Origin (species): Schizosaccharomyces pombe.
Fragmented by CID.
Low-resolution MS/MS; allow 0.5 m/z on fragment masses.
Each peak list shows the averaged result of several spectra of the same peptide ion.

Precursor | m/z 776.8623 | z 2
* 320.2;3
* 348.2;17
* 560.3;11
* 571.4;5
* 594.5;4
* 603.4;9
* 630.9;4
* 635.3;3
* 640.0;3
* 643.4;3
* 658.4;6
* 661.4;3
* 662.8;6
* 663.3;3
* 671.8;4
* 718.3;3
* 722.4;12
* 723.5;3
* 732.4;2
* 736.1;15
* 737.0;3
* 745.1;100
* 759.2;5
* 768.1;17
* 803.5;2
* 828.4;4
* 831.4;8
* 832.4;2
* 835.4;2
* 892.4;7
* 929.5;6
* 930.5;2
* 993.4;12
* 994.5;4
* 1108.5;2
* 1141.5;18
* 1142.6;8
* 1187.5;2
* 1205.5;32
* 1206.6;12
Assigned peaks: y5 (635.3), y6 +S (722.4), y7 +I (835.4), y8 +G (892.4), y9 +T (993.4), y10 +D (1108.5), y11 +P (1205.5), y11²⁺ (603.4), y12²⁺ +H (671.8), b3 +Q(pyro)VH (348.2), b5 +PD (560.3), b6 +T (661.4), b7 +G (718.3), b8 +I (831.4), y11-H2O (1187.5), b6-H2O (643.4), a3 (320.2), a8 (803.5), p-H2O²⁺ (768.1), y6 13C (723.5), b8 13C (832.4), y9 13C (994.5), y11 13C (1206.6)
Best hit: Q(pyro)VHPDTGISNQAM(ox)R, almost certain, 99%
Elemental formula: C63H101N21O23S
Monoisotopic mass: 1551.7100 Da
Intensity explained: 47%
Bond coverage: 8 of 13
Protein: Histone H2B-alpha (htb1, P04913)
Location: 47-60
Residues the ladder does not order: Q1-V2, N10-R14